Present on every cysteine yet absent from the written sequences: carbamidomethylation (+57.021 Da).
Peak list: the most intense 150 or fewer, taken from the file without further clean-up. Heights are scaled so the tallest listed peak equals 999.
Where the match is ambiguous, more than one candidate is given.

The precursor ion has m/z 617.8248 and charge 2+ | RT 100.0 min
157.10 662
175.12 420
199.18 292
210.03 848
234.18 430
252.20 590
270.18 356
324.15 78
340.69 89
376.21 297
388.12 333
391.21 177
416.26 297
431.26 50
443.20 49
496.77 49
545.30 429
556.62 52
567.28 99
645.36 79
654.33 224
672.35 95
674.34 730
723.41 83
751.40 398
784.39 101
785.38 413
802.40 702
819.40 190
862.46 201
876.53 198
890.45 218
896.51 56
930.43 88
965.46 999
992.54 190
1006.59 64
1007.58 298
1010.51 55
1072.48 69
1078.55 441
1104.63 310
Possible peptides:
1) (carb)-LLYQEEQLR	85%
PTMs: carbamylation on the N-terminus
Monoisotopic mass: 1233.6354 Da
Intensity explained: 47%
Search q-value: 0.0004
Protein match: Alpha-2-macroglobulin isoform X1 (LOC106612540, A0ABM3FAX4)
Protein positions: 1320-1328
Measured neutral mass: 1233.635 Da
Annotated peaks: {"965.46": "y7", "674.34": "y5", "802.40": "y6", "157.10": "b1", "1078.55": "y8", "545.30": "y4", "175.12": "y1", "785.38": "y6-NH3", "270.18": "b2", "416.26": "y3", "784.39": "y6-H2O"}

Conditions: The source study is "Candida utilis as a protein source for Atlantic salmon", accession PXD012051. The sample was sourced from Salmo salar. Sample details: material: blood plasma. Proteins were proteolysed with trypsin. Instrument for these spectra: Q Exactive.